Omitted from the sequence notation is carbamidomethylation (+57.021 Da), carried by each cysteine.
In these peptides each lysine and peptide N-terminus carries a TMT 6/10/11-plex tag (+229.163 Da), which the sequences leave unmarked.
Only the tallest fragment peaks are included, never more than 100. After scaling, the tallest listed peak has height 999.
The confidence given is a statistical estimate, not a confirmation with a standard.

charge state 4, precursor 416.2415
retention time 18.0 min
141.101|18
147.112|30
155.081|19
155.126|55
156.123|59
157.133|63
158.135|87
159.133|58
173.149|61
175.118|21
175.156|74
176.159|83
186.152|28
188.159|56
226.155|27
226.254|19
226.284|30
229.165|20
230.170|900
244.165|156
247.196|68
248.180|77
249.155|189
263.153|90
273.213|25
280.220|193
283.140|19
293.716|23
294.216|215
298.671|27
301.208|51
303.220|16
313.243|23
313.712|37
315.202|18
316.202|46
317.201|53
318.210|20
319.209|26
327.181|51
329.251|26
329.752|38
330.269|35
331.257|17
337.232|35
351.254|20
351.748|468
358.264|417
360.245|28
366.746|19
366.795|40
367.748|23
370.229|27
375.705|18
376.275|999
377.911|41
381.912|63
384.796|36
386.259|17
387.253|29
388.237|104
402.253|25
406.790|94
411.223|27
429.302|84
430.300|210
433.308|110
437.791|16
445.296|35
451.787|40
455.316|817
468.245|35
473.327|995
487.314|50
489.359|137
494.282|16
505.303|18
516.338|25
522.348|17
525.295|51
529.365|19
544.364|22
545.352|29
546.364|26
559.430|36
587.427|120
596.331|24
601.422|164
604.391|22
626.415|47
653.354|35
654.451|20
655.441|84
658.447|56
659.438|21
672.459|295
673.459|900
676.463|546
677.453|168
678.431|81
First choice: ASHAGPANTHLK [confident]
PTMs: only the fixed ones
Elemental formula: C67[13C]8H122N20[15N]2O20
Calculated mass: 1660.9415 Da
Intensity explained: 28%
Bonds covered: 11 of 11
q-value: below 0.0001
Organism: Homo sapiens
Precursor neutral mass: 1660.937 Da
Order not shown by the fragments: none
Marked peaks: 376.28 [y1], 489.36 [y2], 626.42 [y3], 313.71 [y3 2+], 505.30 [y7 2+], 301.21 [b1], 388.24 [b2], 525.30 [b3], 263.15 [b3 2+], 596.33 [b4], 298.67 [b4 2+], 653.35 [b5], 327.18 [b5 2+], 375.71 [b6 2+], 411.22 [b7 2+], 468.25 [b8 2+], 358.26 [y1-H2O], 370.23 [b2-H2O], 273.21 [a1], 360.25 [a2], 230.17 [whole tag]

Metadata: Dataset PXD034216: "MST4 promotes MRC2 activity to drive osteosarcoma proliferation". Organism of origin: Homo sapiens. Digestion enzyme: trypsin. Fragmentation: HCD; instrument: Orbitrap Fusion.